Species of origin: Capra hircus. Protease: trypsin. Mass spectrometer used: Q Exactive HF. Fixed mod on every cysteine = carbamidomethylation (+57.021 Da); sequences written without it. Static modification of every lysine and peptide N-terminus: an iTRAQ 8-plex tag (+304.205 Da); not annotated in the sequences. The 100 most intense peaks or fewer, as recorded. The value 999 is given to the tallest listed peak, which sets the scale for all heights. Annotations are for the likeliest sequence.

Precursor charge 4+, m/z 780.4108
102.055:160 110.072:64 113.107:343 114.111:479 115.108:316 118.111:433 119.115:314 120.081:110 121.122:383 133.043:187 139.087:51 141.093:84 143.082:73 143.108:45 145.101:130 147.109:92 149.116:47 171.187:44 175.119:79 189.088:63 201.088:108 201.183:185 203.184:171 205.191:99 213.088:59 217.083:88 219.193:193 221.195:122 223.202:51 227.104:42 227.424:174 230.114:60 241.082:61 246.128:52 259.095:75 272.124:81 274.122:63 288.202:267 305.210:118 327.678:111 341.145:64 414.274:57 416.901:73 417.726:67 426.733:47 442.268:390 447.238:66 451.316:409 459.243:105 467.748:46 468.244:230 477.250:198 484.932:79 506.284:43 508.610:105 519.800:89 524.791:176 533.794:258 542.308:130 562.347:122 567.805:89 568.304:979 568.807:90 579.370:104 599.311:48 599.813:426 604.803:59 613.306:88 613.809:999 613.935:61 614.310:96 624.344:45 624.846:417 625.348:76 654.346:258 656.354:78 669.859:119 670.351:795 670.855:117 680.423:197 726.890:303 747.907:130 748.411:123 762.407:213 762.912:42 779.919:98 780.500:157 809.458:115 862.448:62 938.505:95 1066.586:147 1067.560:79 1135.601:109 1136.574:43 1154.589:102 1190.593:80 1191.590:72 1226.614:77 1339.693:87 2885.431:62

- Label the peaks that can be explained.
  451.316 (y1), 579.370 (y2), 680.423 (y3), 809.458 (y4), 938.505 (y5), 1067.560 (y6), 1154.589 (y7), 442.268 (b1), 654.346 (b3), 327.678 (b3 2+), 426.733 (b5 2+), 477.250 (b6 2+), 1066.586 (b7), 533.794 (b7 2+), 1226.614 (b8), 613.809 (b8 2+), 1339.693 (b9), 670.351 (b9 2+), 726.890 (b10 2+), 762.407 (b11 2+), 862.448 (b13 2+), 562.347 (y2-NH3), 1136.574 (y7-H2O), 417.726 (b5-H2O 2+), 468.244 (b6-H2O 2+), 524.791 (b7-H2O 2+), 604.803 (b8-H2O 2+), 414.274 (a1), 143.082 (internal AA), 189.088 (internal SE-CO), 201.088 (internal AE), 213.088 (internal PD), 217.083 (internal SE), 230.114 (internal TQ), 246.128 (internal LC-CO), 272.124 (internal AAE), 274.122 (internal LC), 102.055 (imm. E), 110.072 (imm. H), 133.043 (imm. C(cam)), 305.210 (cleaved tag), 113.107 (reporter), 114.111 (reporter), 115.108 (reporter), 118.111 (reporter), 119.115 (reporter), 121.122 (reporter), 614.310 (b8 2+ M+1), 670.855 (b9 2+ M+1), 762.912 (b11 2+ M+1)

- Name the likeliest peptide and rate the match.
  {"HPDPTTLCLIAAEAGLSEEETQK": "99%"}

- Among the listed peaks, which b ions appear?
  b1, b3, b5, b6, b7, b8, b9, b10, b11 and b13.

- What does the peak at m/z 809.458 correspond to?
  m/z 809.458 is labelled y4, which refers to the last 4 residues (ETQK), charge 1+.